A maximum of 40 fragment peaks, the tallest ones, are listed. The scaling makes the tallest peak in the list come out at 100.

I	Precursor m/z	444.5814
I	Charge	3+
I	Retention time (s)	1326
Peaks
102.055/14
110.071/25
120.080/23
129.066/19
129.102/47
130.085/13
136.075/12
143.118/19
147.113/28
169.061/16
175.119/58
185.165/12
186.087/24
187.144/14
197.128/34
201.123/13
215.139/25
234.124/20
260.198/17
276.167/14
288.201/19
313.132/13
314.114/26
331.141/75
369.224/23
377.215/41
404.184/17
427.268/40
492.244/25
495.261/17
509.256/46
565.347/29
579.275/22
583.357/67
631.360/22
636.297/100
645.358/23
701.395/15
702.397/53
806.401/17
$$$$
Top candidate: KGVAAVGLGSDTTR, probability 99%
Molecular formula: C55H98N18O20; Calculated monoisotopic mass: 1330.7205 Da; Share of listed intensity explained: 36%; Bond coverage: 9 of 13; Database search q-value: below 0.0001; Species: Toxoplasma gondii; Order not shown by the fragments: K1-A5
Assignments: y1+ (175.119); y2+ (276.167); y3+ (377.215); b5+ (427.268); y4+ (492.244); b7-H2O+ (565.347); y5+ (579.275); b7+ (583.357); y6+ (636.297); y8+ (806.401)

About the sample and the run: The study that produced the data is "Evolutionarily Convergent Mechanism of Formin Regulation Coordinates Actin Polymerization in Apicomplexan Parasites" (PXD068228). Material from Toxoplasma gondii ME49 was analysed. Sample details: strain: ME49; extract: in-gel tryptic digest. The protease used was trypsin. Data were collected on Orbitrap Eclipse.